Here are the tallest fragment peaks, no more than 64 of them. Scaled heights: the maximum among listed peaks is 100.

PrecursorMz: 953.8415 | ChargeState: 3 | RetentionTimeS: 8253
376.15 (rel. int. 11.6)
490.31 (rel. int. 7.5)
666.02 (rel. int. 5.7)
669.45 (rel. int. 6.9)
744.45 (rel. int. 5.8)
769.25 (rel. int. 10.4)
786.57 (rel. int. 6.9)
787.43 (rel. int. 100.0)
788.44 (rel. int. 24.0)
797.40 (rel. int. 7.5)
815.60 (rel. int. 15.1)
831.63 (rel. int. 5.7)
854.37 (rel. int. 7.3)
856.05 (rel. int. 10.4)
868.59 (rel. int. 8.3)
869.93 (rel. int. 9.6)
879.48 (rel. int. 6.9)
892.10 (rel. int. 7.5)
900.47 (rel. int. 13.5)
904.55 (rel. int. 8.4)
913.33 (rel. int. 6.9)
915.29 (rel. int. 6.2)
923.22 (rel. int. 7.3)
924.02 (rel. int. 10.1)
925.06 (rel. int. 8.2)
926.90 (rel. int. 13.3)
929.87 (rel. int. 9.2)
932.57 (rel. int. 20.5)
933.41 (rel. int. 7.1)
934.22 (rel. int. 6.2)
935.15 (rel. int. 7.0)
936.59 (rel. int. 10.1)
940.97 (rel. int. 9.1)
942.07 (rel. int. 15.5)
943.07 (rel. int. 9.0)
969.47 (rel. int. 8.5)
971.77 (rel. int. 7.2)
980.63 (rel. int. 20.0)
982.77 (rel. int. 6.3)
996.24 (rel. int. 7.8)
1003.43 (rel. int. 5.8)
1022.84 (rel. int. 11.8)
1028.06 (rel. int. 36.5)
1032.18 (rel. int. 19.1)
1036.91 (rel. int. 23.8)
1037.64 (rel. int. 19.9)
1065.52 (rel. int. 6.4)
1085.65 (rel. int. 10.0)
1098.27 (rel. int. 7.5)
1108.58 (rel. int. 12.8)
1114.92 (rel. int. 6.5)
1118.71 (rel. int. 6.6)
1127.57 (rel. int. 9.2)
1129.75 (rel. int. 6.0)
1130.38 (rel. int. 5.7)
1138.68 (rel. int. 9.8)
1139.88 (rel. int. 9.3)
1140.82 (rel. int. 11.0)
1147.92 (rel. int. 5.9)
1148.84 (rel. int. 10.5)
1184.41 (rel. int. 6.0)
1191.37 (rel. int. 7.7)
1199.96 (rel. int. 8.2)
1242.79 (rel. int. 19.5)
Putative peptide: DIAQQLQATC(cam)TSLGSSIQGLPTNVK(tmt) (confidence 90%)
Modifications: carbamidomethylation on C10 and a TMT 6/10/11-plex tag on K25
Formula: C118[13C]4H208N33[15N]O42S
Theoretical neutral mass: 2858.5011 Da
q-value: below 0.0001
Protein match: Perilipin-3 (PLIN3, O60664)
Residues: 332-356
Species: Homo sapiens
Neutral mass: 2858.503 Da
Stretches of unproven order: D1-L6, C10-T11, S12-G14, S15-G19, P21-V24
Ion assignments: 376.15 y1; 669.45 b6; 744.45 b14^2; 787.43 y5; 788.44 y5 isotope; 797.40 b7; 815.60 y14^2; 868.59 b8; 900.47 y6; 969.47 b9; 980.63 b19^2; 1028.06 b20-18^2; 1032.18 y18^2; 1036.91 b20^2; 1085.65 y8 or b21^2; 1242.79 b24^2

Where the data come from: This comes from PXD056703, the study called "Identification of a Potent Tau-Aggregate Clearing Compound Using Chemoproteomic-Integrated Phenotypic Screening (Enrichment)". The biological material was derived from Homo sapiens. The sample: strain: SH-SY5Y; material: cell lysate; extract: streptavidin enrichment of probe-labelled proteins. Cleavage enzyme: trypsin. Spectra were recorded on Orbitrap Fusion Lumos using CID fragmentation. Fragments were measured at unit resolution, so match them within 0.5 m/z.